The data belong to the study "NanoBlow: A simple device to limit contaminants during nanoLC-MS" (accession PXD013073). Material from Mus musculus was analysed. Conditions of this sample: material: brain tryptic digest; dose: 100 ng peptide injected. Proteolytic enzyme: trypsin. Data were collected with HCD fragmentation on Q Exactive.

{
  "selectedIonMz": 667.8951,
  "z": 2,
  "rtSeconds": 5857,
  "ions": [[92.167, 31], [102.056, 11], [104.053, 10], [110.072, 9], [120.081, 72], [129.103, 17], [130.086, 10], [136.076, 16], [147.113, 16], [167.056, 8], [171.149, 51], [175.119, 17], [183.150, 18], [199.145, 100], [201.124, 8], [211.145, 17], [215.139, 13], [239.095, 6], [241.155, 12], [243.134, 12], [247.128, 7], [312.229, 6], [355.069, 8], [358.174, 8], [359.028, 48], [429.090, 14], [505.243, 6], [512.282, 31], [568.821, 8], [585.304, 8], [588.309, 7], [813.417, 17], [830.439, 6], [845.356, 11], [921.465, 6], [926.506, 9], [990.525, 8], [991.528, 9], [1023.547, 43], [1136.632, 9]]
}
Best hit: VVLPLIDQYFK (confidence 0.99)
Molecular formula: C66H103N13O16 | Calculated monoisotopic mass: 1333.7646 Da | Bond coverage: 6 of 10 | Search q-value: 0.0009 | Source protein: Ryanodine receptor 2 (Ryr2, E9Q401) | Protein positions: 2965-2975 | Organism: Mus musculus | Measured neutral mass: 1333.776 Da | Residues the ladder does not order: I6-D7, Q8-F10
Peak labels:
120.08 immonium F
129.10 y1-H2O
130.09 y1-NH3
136.08 immonium Y
147.11 y1
171.15 a2
183.15 LP-CO internal
199.15 b2
211.15 LP internal
312.23 b3
512.28 y8²⁺
568.82 y9²⁺
585.30 y4
813.42 y6
926.51 y7
1023.55 y8
1136.63 y9